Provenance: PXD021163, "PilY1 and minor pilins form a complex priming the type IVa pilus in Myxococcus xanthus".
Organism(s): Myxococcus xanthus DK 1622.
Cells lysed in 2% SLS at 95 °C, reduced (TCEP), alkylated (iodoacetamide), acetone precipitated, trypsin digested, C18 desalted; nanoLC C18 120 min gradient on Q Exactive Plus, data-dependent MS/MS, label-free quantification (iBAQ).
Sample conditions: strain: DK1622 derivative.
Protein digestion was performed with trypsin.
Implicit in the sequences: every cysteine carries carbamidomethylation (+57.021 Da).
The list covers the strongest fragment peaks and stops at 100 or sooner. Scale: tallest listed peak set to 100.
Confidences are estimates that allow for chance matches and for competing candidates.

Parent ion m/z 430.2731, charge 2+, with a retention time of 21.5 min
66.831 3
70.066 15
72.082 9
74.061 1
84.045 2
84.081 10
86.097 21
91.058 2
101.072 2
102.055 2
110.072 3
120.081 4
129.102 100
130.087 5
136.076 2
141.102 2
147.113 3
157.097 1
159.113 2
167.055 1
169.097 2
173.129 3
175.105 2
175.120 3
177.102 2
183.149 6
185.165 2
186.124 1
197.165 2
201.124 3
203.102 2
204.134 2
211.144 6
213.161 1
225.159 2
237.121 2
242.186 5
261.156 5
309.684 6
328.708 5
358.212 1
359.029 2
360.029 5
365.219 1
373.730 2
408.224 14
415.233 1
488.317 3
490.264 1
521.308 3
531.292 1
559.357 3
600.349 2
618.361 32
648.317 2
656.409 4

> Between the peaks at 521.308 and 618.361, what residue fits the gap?
The spacing comes out at 97.053. That corresponds to proline (P), residue mass 97.053.

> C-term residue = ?
Lysine (K)

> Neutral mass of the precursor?
858.532 Da = 2 × (m/z − 1.00728).

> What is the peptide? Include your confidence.
LKPIFGGK
Est. probability: 99%

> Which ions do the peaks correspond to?
147.113 is y1 +K, 204.134 is y2 +G, 261.156 is y3 +G, 408.224 is y4 +F, 521.308 is y5 +I, 618.361 is y6 +P, 309.684 is y6^2, 373.730 is y7^2 +K, 242.186 is b2 +LK, 656.409 is b6, 328.708 is b6^2, 129.102 is y1-18, 130.087 is y1-17, 186.124 is y2-18, 365.219 is y7-17^2, 225.159 is b2-17, 358.212 is internal PIF, 415.233 is internal PIFG, 70.066 is imm(P), 84.081 is imm(K-17), 86.097 is imm(L/I), 120.081 is imm(F)